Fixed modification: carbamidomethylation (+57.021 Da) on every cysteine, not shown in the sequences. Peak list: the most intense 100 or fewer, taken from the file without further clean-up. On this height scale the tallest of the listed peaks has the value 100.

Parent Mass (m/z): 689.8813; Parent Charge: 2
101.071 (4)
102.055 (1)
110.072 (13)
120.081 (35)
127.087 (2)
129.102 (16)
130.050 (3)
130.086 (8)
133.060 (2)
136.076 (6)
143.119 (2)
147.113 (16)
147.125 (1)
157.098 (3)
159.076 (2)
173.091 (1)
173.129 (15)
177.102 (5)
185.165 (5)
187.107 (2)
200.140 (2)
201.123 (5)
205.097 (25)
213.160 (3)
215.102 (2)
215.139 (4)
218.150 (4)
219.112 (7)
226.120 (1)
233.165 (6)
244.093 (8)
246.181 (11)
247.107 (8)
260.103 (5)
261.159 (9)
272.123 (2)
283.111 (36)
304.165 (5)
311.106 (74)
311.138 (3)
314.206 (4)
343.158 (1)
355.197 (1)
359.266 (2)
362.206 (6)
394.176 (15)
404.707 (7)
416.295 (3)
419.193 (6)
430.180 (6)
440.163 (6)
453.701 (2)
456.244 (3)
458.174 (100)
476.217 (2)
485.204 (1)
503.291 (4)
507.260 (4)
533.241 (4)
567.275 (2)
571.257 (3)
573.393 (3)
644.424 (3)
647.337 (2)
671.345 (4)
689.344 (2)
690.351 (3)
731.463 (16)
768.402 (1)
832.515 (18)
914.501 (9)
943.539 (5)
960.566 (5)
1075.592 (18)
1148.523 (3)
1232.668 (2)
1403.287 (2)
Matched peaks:
147.113	y1
246.181	y2
359.266	y3
573.393	y5
644.424	y6
731.463	y7
832.515	y8
960.566	y9
1075.592	y10
205.097	b2
304.165	b3
419.193	b4
1232.668	b12
129.102	y1-H2O
130.086	y1-NH3
314.206	y6-NH3++
943.539	y9-NH3
177.102	a2
272.123	internal GVD
343.158	internal VDQ
101.071	imm Q
120.081	imm F
ID: FGVDQTSATLIVK 0.99
Mods: none; Monoisotopic mass: 1377.7504 Da; Backbone bonds with an ion: 10 of 12; Neutral mass: 1377.748 Da; Order taken from the database: F1-G2, T9-L10

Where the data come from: Organism: Danio rerio. Sample conditions: material: larval heads. Proteolytic enzyme: trypsin. The peptides were measured on Q Exactive. The peak lists were processed by MaxQuant, which moves fragments of known charge to their 1+ m/z.